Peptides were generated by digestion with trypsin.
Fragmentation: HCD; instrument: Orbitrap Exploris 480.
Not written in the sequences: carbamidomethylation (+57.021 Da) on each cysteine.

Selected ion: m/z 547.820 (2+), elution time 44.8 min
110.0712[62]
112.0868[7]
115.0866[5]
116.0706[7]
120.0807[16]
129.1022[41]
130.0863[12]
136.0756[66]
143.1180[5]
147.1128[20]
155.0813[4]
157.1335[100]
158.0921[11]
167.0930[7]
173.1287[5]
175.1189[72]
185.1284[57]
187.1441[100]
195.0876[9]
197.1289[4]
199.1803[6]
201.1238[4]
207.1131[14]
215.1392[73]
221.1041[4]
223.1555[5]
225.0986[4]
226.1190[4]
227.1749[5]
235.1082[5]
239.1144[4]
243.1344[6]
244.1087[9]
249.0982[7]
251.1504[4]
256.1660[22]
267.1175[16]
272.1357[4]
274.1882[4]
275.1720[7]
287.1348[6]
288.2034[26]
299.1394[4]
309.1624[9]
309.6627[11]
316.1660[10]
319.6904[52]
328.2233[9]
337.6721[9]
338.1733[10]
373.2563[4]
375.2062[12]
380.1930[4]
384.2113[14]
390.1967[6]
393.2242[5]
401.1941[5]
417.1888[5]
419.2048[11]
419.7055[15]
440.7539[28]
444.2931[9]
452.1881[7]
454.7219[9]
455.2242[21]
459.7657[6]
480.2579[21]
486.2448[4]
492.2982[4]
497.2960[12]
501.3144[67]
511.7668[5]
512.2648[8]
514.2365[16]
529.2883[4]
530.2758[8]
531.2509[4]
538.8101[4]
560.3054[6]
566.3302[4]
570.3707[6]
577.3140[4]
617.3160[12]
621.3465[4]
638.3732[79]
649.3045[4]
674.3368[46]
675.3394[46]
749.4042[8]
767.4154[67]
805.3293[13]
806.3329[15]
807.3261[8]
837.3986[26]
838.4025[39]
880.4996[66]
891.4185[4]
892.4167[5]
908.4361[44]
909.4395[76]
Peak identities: 110.0712 = imm(H); 112.0868 = imm(R-NH3); 158.0921 = y1-NH3; 167.0930 = int HG-CO; 175.1189 = y1; 187.1441 = a2; 195.0876 = int HG; 197.1289 = b2-H2O; 199.1803 = int LL-CO; 215.1392 = b2; 227.1749 = int LL; 243.1344 = int LE; 274.1882 = y2; 319.6904 = y6++; 328.2233 = b3; 373.2563 = y3; 375.2062 = y7-H2O++; 380.1930 = int LEH; 384.2113 = y7++; 440.7539 = y8++; 444.2931 = y4; 497.2960 = y9++; 501.3144 = y5; 538.8101 = parent-H2O++; 621.3465 = y6-NH3; 638.3732 = y6; 749.4042 = y7-H2O; 767.4154 = y7; 880.4996 = y8
Rank 1: TLLEHGAVVR 0.99
Calculated monoisotopic mass: 1093.6244 Da
Measured neutral mass: 1093.625 Da